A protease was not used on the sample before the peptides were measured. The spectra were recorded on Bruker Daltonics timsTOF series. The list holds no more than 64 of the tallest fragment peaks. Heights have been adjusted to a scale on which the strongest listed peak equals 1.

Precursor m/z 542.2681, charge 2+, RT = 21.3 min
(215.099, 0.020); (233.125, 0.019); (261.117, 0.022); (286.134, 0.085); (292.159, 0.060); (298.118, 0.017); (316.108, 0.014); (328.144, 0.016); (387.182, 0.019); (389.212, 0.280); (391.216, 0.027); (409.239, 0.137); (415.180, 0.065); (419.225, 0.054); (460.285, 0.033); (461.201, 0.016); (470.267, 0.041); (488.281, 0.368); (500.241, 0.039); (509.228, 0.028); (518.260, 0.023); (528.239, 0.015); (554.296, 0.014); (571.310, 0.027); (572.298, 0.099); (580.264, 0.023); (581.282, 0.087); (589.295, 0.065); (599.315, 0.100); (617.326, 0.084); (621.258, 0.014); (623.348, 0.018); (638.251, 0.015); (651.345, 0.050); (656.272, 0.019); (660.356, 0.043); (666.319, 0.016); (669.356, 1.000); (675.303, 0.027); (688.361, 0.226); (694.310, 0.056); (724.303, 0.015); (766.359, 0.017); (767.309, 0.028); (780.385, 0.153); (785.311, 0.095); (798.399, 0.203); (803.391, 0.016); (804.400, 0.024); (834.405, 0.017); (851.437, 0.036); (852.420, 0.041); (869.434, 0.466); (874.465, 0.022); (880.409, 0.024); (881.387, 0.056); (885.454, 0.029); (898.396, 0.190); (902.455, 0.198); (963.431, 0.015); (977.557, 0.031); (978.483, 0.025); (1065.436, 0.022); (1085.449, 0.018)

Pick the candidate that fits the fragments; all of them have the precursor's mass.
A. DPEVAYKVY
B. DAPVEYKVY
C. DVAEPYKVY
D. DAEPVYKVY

Choose C, DVAEPYKVY. Matching b and y ions: 5 for A, 5 for B, 11 for C and 6 for D.

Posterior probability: 0.99
Fragment annotation:
215.099 b2
233.125 internal-PY-CO
261.117 internal-PY
286.134 b3
292.159 internal-YK
387.182 a4
389.212 internal-PYK
409.239 y3
415.180 b4
461.201 internal-AEPY
488.281 internal-PYKV
518.260 internal-EPYK
554.296 y4-H2O
572.298 y4
669.356 y5
675.303 b6
780.385 y6-H2O
798.399 y6
803.391 b7
851.437 y7-H2O
852.420 y7-NH3
869.434 y7
874.465 a8
902.455 b8